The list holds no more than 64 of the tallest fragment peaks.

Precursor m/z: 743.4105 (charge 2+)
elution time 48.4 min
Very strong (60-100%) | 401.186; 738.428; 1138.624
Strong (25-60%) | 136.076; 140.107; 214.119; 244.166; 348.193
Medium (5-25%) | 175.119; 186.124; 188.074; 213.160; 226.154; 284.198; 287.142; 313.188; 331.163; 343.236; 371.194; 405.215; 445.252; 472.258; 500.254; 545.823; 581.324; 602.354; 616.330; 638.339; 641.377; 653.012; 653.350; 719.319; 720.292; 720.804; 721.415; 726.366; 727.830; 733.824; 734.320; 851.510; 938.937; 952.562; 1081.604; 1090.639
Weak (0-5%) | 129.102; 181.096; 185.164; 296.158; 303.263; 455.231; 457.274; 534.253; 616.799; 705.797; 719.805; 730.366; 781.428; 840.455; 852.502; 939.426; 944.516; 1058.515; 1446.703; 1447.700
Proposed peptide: YK[+56.0262]GETLPPVGVNR
Confidence: fairly confident
Not ruled out: none found
Modified residues: propionylation on K2 | Elemental formula: C67H108N18O20 | Monoisotopic mass: 1484.7987 Da | Error: +5.2 ppm | Bonds covered: 8 of 12 | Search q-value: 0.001 | Neutral mass: 1484.806 Da | Residues the ladder does not order: Y1-K2, P8-V9, G10-N12
Fragment ions:
738.428 y7
1138.624 y11
136.076 immonium Y
348.193 b2
952.562 y9
175.119 y1
851.510 y8
641.377 y6
405.215 b3
445.252 y4
371.194 internal K[+56.0262]GE
1081.604 y10
331.163 b2-NH3
534.253 b4

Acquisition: The biological material was derived from Homo sapiens. Sample details: strain: U2OS; material: cells (histone gel bands from total extract). The proteins had been digested by trypsin. Instrument used: Q Exactive HF. Fragmentation used: HCD.